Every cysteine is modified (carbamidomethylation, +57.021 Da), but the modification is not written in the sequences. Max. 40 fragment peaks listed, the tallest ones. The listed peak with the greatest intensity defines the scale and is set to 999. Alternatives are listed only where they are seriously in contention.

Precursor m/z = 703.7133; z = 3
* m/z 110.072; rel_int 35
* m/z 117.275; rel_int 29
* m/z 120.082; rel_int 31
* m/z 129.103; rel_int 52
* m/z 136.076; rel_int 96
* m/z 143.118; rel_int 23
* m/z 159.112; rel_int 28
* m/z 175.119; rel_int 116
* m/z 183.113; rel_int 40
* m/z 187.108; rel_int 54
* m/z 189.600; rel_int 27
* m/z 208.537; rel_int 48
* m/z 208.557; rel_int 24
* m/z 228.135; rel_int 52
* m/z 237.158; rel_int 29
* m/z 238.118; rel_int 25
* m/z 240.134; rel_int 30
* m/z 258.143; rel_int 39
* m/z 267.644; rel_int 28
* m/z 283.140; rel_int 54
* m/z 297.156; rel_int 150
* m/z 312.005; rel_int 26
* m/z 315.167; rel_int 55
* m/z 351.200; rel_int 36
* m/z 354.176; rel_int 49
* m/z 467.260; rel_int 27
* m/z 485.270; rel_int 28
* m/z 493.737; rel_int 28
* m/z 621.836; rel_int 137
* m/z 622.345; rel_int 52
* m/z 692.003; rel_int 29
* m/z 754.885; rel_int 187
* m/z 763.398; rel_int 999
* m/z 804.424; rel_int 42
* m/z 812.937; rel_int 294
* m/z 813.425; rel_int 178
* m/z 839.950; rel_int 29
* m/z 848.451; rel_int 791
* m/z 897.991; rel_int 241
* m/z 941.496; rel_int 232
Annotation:
  175.119 y(1)
  621.836 y(10)++
  763.398 y(13)++
  812.937 y(14)++
  848.451 y(15)++
  897.991 y(16)++
  941.496 y(17)++
  228.135 b(3)
  315.167 b(4)
  485.270 b(6)
  754.885 y(13)-NH3++
  804.424 y(14)-NH3++
  839.950 y(15)-NH3++
  297.156 b(4)-H2O
  467.260 b(6)-H2O
  159.112 internal SV-CO
  187.108 internal SV
  240.134 internal GLS-H2O
  258.143 internal GLS
  110.072 immonium H
  136.076 immonium Y
Sequence: GGLSVAVPGEIRGYELAHQR, 0.90
PTMs: none
Explained intensity: 82%
Bond coverage: 7 of 19
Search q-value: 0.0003
Observed mass: 2108.118 Da
Order taken from the database: G1-L3, P8-E10, I11-Q19

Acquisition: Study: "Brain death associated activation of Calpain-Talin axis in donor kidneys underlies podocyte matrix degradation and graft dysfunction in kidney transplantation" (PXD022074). Organism of origin: Homo sapiens. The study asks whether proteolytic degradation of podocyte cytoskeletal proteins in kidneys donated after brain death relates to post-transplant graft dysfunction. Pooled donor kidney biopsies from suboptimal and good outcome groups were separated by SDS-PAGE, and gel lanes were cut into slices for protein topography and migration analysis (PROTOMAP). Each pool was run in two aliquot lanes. Digestion enzyme: trypsin. The data come from Q Exactive HF.